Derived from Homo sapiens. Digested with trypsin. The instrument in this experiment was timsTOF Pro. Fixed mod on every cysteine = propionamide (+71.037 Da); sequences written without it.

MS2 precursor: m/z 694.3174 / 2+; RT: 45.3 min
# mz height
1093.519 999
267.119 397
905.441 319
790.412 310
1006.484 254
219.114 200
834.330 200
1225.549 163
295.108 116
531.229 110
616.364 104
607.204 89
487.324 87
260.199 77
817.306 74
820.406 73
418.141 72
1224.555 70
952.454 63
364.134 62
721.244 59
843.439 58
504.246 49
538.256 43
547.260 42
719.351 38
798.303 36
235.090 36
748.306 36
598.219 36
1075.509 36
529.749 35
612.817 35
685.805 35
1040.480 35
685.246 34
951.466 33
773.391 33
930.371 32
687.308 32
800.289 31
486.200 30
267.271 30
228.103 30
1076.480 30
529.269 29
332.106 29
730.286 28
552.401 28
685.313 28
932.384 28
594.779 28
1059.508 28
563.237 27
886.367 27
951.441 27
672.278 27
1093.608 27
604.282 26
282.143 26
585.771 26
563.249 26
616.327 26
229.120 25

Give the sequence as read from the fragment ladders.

With a charge of 2+, the precursor at m/z 694.3174 amounts to 1386.620 Da as a neutral molecule.

With water plus a proton (19.018) as the starting point, the y ladder from the C-terminus reads:
y2 260.199: +241.181 = a gap, perhaps K + L/I
y4 487.324: +227.125 = a gap, perhaps A + R, or L/I + N, or Q + V
y5 616.364: +129.040 = E
y6 790.412: +174.048 = C(+71.04)
y7 905.441: +115.029 = D
y8 1006.484: +101.043 = T
y9 1093.519: +87.035 = S
y10 1224.555: +131.036 = M
Going from the last y ion to the whole peptide (MH+): 163.07 = Y

From the N-terminus, the b series, with one proton (1.007) as its origin:
b2 295.108: +294.101 = a gap, perhaps F + M(+15.99), or M + Y
b 598.219: +303.111 = residues left unassigned

Reading, N- to C-terminus: YMSTDCE{227.125}{241.181} (unresolved stretches are given as masses).

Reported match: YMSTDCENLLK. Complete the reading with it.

NL accounts for the 227.125 gap (calc. 227.127).
LK accounts for the 241.181 gap (calc. 241.179).
Calculated mass 1386.616 Da; observed 1386.620 Da.

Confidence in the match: almost certain
Matched peaks: 1093.519: y9; 267.119: a2; 905.441: y7; 790.412: y6; 1006.484: y8; 295.108: b2; 616.364: y5; 487.324: y4; 260.199: y2; 418.141: int. CEN; 1224.555: y10; 364.134: b3-H2O; 538.256: y9-H2O++; 547.260: y9++; 598.219: b5; 1075.509: y9-H2O; 685.805: p-NH3++; 773.391: y6-NH3; 1076.480: y9-NH3; 685.313: p-H2O++; 604.282: y10-NH3++